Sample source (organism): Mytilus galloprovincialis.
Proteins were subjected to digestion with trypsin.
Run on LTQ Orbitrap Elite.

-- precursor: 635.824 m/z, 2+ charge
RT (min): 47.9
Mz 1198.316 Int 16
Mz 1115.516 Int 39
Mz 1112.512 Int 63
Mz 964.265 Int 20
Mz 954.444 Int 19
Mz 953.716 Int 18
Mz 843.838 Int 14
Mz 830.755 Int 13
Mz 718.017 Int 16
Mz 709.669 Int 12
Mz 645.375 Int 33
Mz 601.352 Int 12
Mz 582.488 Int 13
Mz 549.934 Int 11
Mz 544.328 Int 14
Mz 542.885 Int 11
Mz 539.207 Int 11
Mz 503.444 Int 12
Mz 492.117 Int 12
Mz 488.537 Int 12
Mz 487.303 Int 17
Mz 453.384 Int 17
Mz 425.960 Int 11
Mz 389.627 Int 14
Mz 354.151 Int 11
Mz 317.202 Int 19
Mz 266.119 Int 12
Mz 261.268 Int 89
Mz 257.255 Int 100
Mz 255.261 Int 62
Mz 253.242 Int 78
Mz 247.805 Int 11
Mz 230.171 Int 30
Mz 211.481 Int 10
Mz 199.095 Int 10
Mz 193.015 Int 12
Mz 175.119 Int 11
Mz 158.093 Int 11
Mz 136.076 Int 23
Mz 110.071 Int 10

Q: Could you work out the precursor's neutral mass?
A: 1269.633 Da, calculated as (m/z − 1.00728) × 2.

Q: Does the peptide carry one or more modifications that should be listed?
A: Yes, a TMT 6/10/11-plex tag on the N-terminus and carbamidomethylation on C8.

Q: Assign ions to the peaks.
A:
136.076 imm. Y
158.093 y1-NH3
175.119 y1
230.171 cleaved tag
317.202 b1
487.303 b3
544.328 b4
645.375 b5
954.444 y8

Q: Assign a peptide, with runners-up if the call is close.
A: (tmt)-SVAGTYQC(cam)R (0.98)

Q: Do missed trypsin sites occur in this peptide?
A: No.

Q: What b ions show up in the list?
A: b1, b3, b4 and b5.